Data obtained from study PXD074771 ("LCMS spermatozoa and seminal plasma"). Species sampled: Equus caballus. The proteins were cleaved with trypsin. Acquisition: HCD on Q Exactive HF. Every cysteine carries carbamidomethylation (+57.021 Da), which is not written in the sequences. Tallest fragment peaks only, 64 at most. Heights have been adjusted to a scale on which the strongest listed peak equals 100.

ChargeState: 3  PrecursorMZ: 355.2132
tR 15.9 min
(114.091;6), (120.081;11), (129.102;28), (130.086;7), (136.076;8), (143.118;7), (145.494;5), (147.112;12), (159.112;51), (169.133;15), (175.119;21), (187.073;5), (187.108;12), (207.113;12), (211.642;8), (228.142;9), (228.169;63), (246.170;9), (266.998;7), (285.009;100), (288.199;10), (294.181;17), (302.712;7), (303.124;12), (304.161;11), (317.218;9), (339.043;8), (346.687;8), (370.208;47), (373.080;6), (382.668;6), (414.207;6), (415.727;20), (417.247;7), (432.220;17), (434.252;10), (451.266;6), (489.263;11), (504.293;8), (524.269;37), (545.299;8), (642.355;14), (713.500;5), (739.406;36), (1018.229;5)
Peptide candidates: {"PVKPPLQER": "99%"}
PTMs: none
Chemical formula: C48H82N14O13
Theoretical neutral mass: 1062.6186 Da
Intensity explained: 27%
Backbone bonds with an ion: 7 of 8
Source protein: Acrosin (ACR, F6ZRT9)
Protein positions: 116-124
Ion assignments:
169.13 → a2
175.12 → y1
211.64 → b4^2+
304.16 → y2
370.21 → y6^2+
414.21 → y3-H2O
432.22 → y3
434.25 → y7^2+
545.30 → y4
642.36 → y5
739.41 → y6